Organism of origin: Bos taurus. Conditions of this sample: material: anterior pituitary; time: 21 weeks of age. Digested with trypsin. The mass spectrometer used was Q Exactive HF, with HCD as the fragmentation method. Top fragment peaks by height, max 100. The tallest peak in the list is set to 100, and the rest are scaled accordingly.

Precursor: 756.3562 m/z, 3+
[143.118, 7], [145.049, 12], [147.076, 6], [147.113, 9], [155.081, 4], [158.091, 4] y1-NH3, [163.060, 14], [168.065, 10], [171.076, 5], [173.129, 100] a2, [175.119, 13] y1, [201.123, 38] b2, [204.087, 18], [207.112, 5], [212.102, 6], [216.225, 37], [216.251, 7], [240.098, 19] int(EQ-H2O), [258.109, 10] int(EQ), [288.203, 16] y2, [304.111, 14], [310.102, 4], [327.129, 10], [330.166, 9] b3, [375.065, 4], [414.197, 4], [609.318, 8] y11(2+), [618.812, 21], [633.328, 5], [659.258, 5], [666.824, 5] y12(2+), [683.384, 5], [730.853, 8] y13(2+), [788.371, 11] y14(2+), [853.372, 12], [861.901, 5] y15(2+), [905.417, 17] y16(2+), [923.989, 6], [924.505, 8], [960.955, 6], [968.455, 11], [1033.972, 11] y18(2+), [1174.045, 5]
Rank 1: SIEQSFDQDEGGNRTSVELR 0.99
Elemental formula: C92H147N29O38 | Calculated monoisotopic mass: 2266.0462 Da | Mass error: +0.3 ppm | Matched intensity: 51% | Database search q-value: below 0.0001 | Source protein: Syntaxin 2 (STX2, F1MNQ8) | Protein positions: 94-113 | Precursor neutral mass: 2266.047 Da | Order not shown by the fragments: S1-I2, E10-E18